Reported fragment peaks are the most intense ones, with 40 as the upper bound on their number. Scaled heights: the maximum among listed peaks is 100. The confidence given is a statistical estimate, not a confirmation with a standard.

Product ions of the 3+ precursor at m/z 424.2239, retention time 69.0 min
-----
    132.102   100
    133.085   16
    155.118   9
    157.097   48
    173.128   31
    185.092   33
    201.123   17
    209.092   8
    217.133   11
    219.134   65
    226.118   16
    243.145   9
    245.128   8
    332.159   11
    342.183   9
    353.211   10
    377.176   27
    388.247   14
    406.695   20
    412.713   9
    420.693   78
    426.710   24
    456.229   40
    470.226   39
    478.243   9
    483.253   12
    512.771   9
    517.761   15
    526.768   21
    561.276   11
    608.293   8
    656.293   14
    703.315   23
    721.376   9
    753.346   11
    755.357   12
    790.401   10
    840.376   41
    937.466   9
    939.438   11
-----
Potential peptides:
1. SPFSFHHVLSL, confident, 99%
Modified residues: none | Elemental formula: C61H87N15O15 | Calculated mass: 1269.6506 Da | Intensity explained: 62% | Taxon: Homo sapiens | Order taken from the database: S1-P2, S4-H6
Annotated peaks: y(1) at 132.102, b(7)(2+) at 420.693, y(2) at 219.134, a(2) at 157.097, b(7) at 840.376, b(8)(2+) at 470.226, b(2) at 185.092, b(6) at 703.315, b(9)(2+) at 526.768, y(2)-H2O at 201.123, b(9)-H2O(2+) at 517.761, PF-CO internal at 217.133, b(10)-H2O(2+) at 561.276, b(3) at 332.159, b(8) at 939.438, PFSFHH internal at 753.346, PF internal at 245.128

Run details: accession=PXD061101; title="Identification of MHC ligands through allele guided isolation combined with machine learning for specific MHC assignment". The biological source of the sample is Homo sapiens. The sample: strain: LP-1; material: cell line MHC class I immunopeptides; extract: sequential acetonitrile elution (mix). Peptides analyzed as is, no protease digest. MS/MS on Q Exactive, fragmentation by HCD.